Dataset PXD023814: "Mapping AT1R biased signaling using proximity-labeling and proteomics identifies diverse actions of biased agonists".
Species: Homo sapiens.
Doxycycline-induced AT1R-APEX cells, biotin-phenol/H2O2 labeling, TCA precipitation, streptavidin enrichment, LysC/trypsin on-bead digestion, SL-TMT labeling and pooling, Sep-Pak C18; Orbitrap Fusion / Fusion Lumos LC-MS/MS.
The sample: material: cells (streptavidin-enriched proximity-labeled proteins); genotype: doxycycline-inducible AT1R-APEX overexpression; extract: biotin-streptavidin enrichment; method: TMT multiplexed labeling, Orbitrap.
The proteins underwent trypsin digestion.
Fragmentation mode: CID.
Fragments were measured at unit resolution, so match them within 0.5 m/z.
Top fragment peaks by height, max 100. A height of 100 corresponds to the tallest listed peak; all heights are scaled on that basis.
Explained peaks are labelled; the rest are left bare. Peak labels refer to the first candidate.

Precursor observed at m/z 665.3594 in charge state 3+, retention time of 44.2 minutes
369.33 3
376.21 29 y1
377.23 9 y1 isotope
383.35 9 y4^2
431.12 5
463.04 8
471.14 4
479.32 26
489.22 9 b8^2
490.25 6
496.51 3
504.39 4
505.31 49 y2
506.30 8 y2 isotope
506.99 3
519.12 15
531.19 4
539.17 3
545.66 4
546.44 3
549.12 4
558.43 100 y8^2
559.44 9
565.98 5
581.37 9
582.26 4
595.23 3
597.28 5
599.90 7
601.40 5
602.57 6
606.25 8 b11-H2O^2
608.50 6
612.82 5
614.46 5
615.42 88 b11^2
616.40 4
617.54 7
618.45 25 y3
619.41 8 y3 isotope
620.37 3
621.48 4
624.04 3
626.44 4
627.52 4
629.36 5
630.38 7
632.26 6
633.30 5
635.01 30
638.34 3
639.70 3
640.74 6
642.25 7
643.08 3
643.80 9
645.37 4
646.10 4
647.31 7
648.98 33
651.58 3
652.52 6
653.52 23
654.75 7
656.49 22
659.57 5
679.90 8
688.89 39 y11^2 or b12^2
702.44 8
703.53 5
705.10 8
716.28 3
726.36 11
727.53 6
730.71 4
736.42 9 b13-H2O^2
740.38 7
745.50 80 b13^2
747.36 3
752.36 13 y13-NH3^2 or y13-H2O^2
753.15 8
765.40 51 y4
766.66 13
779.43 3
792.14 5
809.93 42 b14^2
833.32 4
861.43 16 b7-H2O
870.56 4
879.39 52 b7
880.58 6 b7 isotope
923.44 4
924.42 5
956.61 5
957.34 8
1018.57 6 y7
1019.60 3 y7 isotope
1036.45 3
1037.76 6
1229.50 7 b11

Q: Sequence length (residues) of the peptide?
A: 15 residues long.

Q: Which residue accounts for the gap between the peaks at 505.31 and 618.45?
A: Here the gap is 113.14, a match for leucine or isoleucine (L/I) with its residue mass of 113.08.

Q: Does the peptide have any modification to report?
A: Yes, a TMT 6/10/11-plex tag on the N-terminus and a TMT 6/10/11-plex tag on K15.

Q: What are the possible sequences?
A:
* (+229.16)-EDSGSSSPPGVFLEK(+229.16) [99%]

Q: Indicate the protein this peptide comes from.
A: Rho GTPase-activating protein 39 (ARHGAP39, Q9C0H5), residues 167 to 181.

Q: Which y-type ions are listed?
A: y1, y2, y3, y4, y7 and y8.